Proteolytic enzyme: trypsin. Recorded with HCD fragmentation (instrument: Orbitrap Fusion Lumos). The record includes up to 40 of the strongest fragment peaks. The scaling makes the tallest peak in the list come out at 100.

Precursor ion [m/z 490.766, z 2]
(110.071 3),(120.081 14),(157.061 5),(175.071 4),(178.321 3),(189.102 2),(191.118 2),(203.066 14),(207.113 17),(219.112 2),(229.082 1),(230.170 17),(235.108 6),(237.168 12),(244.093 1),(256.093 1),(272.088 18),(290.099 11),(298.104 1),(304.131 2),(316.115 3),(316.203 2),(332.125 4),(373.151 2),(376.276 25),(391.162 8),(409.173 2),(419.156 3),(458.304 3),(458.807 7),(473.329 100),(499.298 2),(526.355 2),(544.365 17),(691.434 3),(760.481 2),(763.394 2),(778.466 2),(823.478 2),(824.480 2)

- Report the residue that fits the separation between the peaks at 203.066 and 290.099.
  Delta = 87.033; match: serine (S) (residue mass 87.032).

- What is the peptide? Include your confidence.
  #1 SDSFAPK(+229.16) 0.99

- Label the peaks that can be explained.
  120.08 is imm(F), 175.07 is a2, 191.12 is internal-FA-CO, 203.07 is b2, 207.11 is internal-SF-CO, 219.11 is internal-FA, 230.17 is tag ion, 235.11 is internal-SF, 272.09 is b3-H2O, 290.10 is b3, 376.28 is y1, 419.16 is b4-H2O, 473.33 is y2, 526.36 is y3-H2O, 544.37 is y3, 691.43 is y4, 778.47 is y5

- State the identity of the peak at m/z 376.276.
  Identity of m/z 376.276: y1 - the last residue (K), charge 1+.